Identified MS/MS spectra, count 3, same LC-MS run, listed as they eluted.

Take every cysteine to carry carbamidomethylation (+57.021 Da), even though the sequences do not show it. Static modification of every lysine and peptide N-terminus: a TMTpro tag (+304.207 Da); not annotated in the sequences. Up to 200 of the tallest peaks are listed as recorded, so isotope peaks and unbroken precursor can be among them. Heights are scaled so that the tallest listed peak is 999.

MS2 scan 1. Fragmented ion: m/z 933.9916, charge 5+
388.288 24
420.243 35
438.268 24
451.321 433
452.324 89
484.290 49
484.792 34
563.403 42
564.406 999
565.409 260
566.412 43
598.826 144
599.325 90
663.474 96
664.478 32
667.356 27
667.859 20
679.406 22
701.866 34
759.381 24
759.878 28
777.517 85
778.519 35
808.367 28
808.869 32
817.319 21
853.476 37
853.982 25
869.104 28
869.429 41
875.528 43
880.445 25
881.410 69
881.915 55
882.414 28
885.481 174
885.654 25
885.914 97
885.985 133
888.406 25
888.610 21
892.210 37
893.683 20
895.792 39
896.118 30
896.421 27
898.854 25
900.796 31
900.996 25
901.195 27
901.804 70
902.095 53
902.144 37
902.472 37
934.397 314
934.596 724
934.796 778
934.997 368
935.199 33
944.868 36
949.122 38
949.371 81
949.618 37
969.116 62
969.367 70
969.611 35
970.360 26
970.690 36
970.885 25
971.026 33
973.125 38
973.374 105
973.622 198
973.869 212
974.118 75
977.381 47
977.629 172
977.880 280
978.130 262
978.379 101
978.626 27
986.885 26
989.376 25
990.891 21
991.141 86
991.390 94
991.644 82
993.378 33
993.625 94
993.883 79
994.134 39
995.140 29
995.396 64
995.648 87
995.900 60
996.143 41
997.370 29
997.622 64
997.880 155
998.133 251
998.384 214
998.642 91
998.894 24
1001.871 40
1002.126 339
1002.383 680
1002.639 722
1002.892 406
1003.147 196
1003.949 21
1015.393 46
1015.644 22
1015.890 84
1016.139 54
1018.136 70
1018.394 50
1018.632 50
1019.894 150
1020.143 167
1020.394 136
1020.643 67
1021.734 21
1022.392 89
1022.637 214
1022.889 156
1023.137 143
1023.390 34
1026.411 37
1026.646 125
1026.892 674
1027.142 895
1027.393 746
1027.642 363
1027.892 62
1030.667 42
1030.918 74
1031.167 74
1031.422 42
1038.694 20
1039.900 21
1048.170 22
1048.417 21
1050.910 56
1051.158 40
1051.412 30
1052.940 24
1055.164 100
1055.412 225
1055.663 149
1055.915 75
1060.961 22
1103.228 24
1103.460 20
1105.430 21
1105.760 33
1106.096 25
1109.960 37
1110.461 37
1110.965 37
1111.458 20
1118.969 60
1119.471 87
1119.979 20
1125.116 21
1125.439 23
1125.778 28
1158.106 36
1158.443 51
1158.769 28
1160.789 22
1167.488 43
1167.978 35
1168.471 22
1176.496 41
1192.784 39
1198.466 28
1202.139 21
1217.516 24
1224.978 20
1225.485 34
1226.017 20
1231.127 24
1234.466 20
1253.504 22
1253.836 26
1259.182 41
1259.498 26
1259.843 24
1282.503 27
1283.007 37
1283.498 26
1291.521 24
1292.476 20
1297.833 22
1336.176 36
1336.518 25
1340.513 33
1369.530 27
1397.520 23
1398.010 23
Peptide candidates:
1. DKDNDHS[+79.9663]DEDEDDDDDDDDNHNHYNSNNVIK [good]
Theoretical neutral mass: 4664.9379 Da; Mass error: -3.5 ppm; Cleavages seen: 13 of 30; Residues whose order the peaks leave open: K2-D3, N4-D5, S7-D8, E9-D13, D19-N27
Peak assignments: 420.24 b1, 451.32 y1, 452.32 y1 isotope, 484.29 b3^2, 484.79 b3^2 isotope, 564.41 y2, 565.41 y2 isotope, 566.41 y2 2nd isotope, 598.83 b5^2, 599.33 b5^2 isotope, 663.47 y3, 664.48 y3 isotope, 667.36 b6^2, 667.86 b6^2 isotope, 701.87 b7-H3PO4^2, 759.38 b8-H3PO4^2, 759.88 b8-H3PO4^2 isotope, 777.52 y4, 778.52 y4 isotope, 808.37 b8^2, 808.87 b8^2 isotope, 881.41 b10-H3PO4^2, 881.92 b10-H3PO4^2 isotope, 882.41 b10-H3PO4^2 2nd isotope, 1060.96 b13-H3PO4^2, 1109.96 b13^2, 1110.46 b13^2 isotope, 1110.97 b13^2 2nd isotope, 1111.46 b13^2 3rd isotope, 1224.98 b15^2, 1225.49 b15^2 isotope, 1282.50 b16^2, 1283.01 b16^2 isotope, 1283.50 b16^2 2nd isotope, 1397.52 b18^2, 1398.01 b18^2 isotope

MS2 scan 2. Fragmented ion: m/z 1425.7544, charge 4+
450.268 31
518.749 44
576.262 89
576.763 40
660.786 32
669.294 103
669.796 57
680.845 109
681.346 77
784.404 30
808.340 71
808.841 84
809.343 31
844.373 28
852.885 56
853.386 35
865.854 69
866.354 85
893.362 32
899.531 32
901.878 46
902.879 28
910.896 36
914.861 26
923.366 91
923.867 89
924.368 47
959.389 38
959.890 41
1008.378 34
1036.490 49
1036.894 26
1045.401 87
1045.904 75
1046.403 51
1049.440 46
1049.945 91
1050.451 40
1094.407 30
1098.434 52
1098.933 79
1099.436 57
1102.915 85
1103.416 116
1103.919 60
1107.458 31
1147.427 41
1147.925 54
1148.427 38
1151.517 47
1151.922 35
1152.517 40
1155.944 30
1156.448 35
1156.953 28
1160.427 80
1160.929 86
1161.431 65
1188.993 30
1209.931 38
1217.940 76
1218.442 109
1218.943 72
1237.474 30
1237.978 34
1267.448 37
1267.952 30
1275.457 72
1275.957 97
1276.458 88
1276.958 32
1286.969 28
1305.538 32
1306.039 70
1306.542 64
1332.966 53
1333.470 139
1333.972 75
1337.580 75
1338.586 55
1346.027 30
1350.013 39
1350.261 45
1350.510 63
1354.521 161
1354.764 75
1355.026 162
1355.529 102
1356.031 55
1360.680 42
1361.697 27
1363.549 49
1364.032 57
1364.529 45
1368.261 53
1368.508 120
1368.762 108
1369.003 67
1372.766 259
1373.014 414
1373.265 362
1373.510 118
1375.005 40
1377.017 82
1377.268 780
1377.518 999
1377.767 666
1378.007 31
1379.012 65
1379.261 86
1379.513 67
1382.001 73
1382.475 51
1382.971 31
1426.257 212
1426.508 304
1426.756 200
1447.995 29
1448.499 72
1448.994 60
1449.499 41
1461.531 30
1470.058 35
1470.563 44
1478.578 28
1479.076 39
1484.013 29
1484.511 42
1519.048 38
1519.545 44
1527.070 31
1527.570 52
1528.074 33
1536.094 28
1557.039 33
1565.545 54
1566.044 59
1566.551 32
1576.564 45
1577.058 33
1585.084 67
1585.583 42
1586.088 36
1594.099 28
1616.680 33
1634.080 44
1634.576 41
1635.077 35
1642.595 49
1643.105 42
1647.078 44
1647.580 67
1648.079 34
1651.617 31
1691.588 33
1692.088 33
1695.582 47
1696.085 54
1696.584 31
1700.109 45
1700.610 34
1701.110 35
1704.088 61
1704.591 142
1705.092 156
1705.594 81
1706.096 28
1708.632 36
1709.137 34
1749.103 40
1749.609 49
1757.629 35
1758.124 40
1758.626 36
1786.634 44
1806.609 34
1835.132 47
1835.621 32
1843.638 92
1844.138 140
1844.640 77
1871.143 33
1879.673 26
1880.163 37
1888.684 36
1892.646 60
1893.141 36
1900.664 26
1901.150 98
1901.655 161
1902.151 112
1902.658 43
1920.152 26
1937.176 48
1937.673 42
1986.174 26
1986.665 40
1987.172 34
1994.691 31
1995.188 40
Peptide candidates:
1. HNNNHDDADYDDDEDDDDDDDDAYYDYDDCS[+79.9663]DYS[+79.9663]NDEYRK [firm]
Theoretical neutral mass: 5698.9891 Da; Mass error: -0.1 ppm; Cleavages seen: 18 of 39; Residues whose order the peaks leave open: H1-N4, H5-D6, A8-D9, Y10-D11, E14-D15, A23-D26, Y27-D28, C30-D36, E37-K40
Peak assignments: 450.27 y4^2, 518.75 b6^2, 576.26 b7^2, 576.76 b7^2 isotope, 660.79 b9-NH3^2, 669.29 b9^2, 669.80 b9^2 isotope, 680.85 y8-H3PO4^2, 681.35 y8-H3PO4^2 isotope, 784.40 b4, 808.34 b11^2, 808.84 b11^2 isotope, 809.34 b11^2 2nd isotope, 865.85 b12^2, 866.35 b12^2 isotope, 899.53 y4, 901.88 y11-H3PO4^2, 914.86 b13-NH3^2, 923.37 b13^2, 923.87 b13^2 isotope, 924.37 b13^2 2nd isotope, 959.39 y12-H3PO4^2, 959.89 y12-H3PO4^2 isotope, 1008.38 y12^2, 1036.49 b6, 1036.89 b15-NH3^2, 1045.40 b15^2, 1045.90 b15^2 isotope, 1046.40 b15^2 2nd isotope, 1094.41 b16-NH3^2, 1098.43 y14-H3PO4^2, 1098.93 y14-H3PO4^2 isotope, 1099.44 y14-H3PO4^2 2nd isotope, 1102.92 b16^2, 1103.42 b16^2 isotope, 1103.92 b16^2 2nd isotope, 1147.43 y14^2, 1147.93 y14^2 isotope, 1148.43 y14^2 2nd isotope, 1151.52 b7, 1151.92 b17-NH3^2, 1152.52 b7 isotope, 1155.94 y15-H3PO4^2, 1156.45 y15-H3PO4^2 isotope, 1156.95 y15-H3PO4^2 2nd isotope, 1160.43 b17^2, 1160.93 b17^2 isotope, 1161.43 b17^2 2nd isotope, 1217.94 b18^2, 1218.44 b18^2 isotope, 1218.94 b18^2 2nd isotope, 1237.47 y16-H3PO4^2, 1237.98 y16-H3PO4^2 isotope, 1267.45 b29^3, 1275.46 b19^2, 1275.96 b19^2 isotope, 1276.46 b19^2 2nd isotope, 1276.96 b19^2 3rd isotope, 1332.97 b20^2, 1333.47 b20^2 isotope, 1333.97 b20^2 2nd isotope, 1337.58 b9, 1338.59 b9 isotope, 1354.52 y18-H3PO4^2, 1355.03 y18-H3PO4^2 isotope, 1355.53 y18-H3PO4^2 2nd isotope, 1356.03 y18-H3PO4^2 3rd isotope, 1360.68 y8-H3PO4, 1448.00 b22^2, 1448.50 b22^2 isotope, 1448.99 b22^2 2nd isotope, 1449.50 b22^2 3rd isotope, 1527.07 y21-H3PO4^2, 1527.57 y21-H3PO4^2 isotope, 1528.07 y21-H3PO4^2 2nd isotope, 1695.58 b26-NH3^2, 1696.09 b26-NH3^2 isotope, 1696.58 b26-NH3^2 2nd isotope, 1704.09 b26^2, 1704.59 b26^2 isotope, 1705.09 b26^2 2nd isotope, 1705.59 b26^2 3rd isotope, 1900.66 b29^2, 1901.15 b29^2 isotope, 1901.66 b29^2 2nd isotope, 1902.15 b29^2 3rd isotope

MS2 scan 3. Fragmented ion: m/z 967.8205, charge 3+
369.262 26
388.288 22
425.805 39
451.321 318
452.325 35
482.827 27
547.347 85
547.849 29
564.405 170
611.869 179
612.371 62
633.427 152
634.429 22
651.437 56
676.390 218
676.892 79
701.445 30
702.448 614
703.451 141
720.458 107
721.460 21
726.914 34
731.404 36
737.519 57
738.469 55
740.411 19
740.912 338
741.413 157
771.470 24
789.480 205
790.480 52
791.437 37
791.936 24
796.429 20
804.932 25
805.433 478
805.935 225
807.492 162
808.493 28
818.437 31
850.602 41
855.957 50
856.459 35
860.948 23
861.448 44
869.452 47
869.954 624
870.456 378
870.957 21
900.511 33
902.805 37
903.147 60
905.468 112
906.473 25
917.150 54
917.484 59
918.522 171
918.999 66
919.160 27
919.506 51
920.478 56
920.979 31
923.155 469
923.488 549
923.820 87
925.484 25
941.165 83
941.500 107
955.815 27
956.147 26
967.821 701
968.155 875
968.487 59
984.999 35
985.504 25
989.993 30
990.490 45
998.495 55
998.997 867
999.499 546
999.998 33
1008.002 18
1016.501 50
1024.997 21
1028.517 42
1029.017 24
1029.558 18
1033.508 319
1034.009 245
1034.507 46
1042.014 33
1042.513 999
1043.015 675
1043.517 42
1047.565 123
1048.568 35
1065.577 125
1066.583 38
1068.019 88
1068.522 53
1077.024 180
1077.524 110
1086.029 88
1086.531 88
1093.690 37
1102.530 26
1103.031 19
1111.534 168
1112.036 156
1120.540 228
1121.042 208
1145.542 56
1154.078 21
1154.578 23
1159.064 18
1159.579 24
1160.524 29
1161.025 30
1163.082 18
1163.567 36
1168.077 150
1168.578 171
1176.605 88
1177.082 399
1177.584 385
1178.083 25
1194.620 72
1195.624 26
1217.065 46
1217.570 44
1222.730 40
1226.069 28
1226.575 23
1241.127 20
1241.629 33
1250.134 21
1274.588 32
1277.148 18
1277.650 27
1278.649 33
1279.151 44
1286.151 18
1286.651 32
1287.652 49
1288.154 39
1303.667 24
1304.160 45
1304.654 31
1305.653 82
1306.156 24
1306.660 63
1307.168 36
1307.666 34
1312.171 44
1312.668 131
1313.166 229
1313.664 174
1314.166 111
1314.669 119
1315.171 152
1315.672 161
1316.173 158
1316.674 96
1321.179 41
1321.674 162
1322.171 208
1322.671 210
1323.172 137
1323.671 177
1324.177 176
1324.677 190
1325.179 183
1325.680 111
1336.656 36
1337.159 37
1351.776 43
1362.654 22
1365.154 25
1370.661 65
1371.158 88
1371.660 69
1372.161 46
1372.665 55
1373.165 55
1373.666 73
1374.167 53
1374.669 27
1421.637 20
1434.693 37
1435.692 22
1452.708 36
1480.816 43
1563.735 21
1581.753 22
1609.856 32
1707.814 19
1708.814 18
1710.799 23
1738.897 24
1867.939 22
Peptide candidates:
1. KINEEEEEEEESSS[+79.9663]LK [good]
2. KINEEEEEEEESS[+79.9663]SLK [speculative]
3. KINEEEEEEEES[+79.9663]SSLK [speculative]
Localization is not certain.
Theoretical neutral mass: 2900.4361 Da; Mass error: +1.2 ppm; Cleavages seen: 15 of 15; Residues whose order the peaks leave open: none
Peak assignments for the leading candidate: 369.26 b1^2, 425.81 b2^2, 451.32 y1, 452.33 y1 isotope, 482.83 b3^2, 547.35 b4^2, 547.85 b4^2 isotope, 564.41 y2, 611.87 b5^2, 612.37 b5^2 isotope, 633.43 y3-H3PO4, 634.43 y3-H3PO4 isotope, 676.39 b6^2, 676.89 b6^2 isotope, 720.46 y4-H3PO4, 721.46 y4-H3PO4 isotope, 731.40 y3, 737.52 b1, 740.91 b7^2, 741.41 b7^2 isotope, 796.43 b8-H2O^2, 805.43 b8^2, 805.94 b8^2 isotope, 807.49 y5-H3PO4, 808.49 y5-H3PO4 isotope, 818.44 y4, 850.60 b2, 860.95 b9-H2O^2, 861.45 b9-NH3^2, 869.95 b9^2, 870.46 b9^2 isotope, 870.96 b9^2 2nd isotope, 905.47 y5, 906.47 y5 isotope, 967.82 precursor^3, 968.16 precursor^3 isotope, 968.49 precursor^3 2nd isotope, 989.99 b11-H2O^2, 990.49 b11-NH3^2, 999.00 b11^2, 999.50 b11^2 isotope, 1000.00 b11^2 2nd isotope, 1016.50 y6-H2O, 1033.51 b12-H2O^2, 1034.01 b12-H2O^2 isotope, 1034.51 b12-H2O^2 2nd isotope, 1042.51 b12^2, 1043.02 b12^2 isotope, 1043.52 b12^2 2nd isotope, 1065.58 y7-H3PO4, 1066.58 y7-H3PO4 isotope, 1077.02 b13-H2O^2, 1077.52 b13-H2O^2 isotope, 1086.03 b13^2, 1086.53 b13^2 isotope, 1093.69 b4, 1120.54 b14-H3PO4^2, 1121.04 b14-H3PO4^2 isotope, 1145.54 y7-H2O, 1160.52 b14-H2O^2, 1161.03 b14-H2O^2 isotope, 1177.08 b15-H3PO4^2, 1177.58 b15-H3PO4^2 isotope, 1178.08 b15-H3PO4^2 2nd isotope, 1194.62 y8-H3PO4, 1195.62 y8-H3PO4 isotope, 1217.07 b15-H2O^2, 1217.57 b15-H2O^2 isotope, 1222.73 b5, 1226.07 b15^2, 1226.58 b15^2 isotope, 1274.59 y8-H2O, 1351.78 b6, 1421.64 y9, 1452.71 y10-H3PO4, 1480.82 b7, 1581.75 y11-H3PO4, 1609.86 b8, 1710.80 y12-H3PO4, 1738.90 b9, 1867.94 b10

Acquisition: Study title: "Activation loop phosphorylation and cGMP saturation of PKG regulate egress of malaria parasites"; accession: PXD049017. The sample is from Plasmodium falciparum 3D7. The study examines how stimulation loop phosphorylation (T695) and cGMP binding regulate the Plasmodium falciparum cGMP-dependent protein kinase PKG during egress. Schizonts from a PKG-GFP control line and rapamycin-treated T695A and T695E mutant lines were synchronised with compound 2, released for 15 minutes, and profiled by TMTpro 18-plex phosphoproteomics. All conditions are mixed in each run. Sample conditions: strain: 3D7; material: schizonts; treatment: compound 2 for 2 h then washout for 15 min; extract: phosphopeptides (SMOAC TiO2 and Fe-NTA), high pH reversed-phase fraction; tmt mix: PKG-GFP control, pkg T695A and pkg T695E lines (rapamycin treated), 3 biological x 2 technical replicates; fraction: 4. Cleaved with trypsin. The instrument in this experiment was Orbitrap Eclipse; ions were fragmented by CID.